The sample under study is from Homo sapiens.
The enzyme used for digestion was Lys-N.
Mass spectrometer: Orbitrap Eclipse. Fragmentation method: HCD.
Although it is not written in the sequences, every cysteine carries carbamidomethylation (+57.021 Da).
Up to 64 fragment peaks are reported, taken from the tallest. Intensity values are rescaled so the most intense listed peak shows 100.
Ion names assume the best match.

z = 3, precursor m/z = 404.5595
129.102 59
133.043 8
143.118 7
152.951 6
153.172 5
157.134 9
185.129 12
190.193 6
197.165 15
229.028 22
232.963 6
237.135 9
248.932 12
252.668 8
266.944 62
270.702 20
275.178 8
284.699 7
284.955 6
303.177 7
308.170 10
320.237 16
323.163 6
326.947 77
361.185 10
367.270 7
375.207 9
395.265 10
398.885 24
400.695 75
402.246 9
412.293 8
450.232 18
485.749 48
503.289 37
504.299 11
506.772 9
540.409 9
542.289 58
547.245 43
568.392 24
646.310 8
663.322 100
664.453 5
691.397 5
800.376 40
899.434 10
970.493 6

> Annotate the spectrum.
303.18 = y3; 402.25 = y4; 503.29 = y5; 663.32 = y6; 800.38 = y7; 400.70 = y7²⁺; 899.43 = y8; 450.23 = y8²⁺; 970.49 = y9; 485.75 = y9²⁺; 542.29 = y10²⁺; 412.29 = b4; 275.18 = b5²⁺; 323.16 = y6-H2O²⁺; 395.27 = b4-NH3; 398.89 = precursor-NH3³⁺; 157.13 = internal-IA-CO; 185.13 = internal-IA; 237.14 = internal-VH; 308.17 = internal-AVH; 133.04 = immonium C(cam)

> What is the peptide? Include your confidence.
KIAVHCTVRGA (secure, 99%)
Likely co-fragmented peptide: KRIAVVGEGRE (3+, m/z 405.24): 361.19 = y3; 547.25 = y5; 568.39 = b5; 646.31 = y6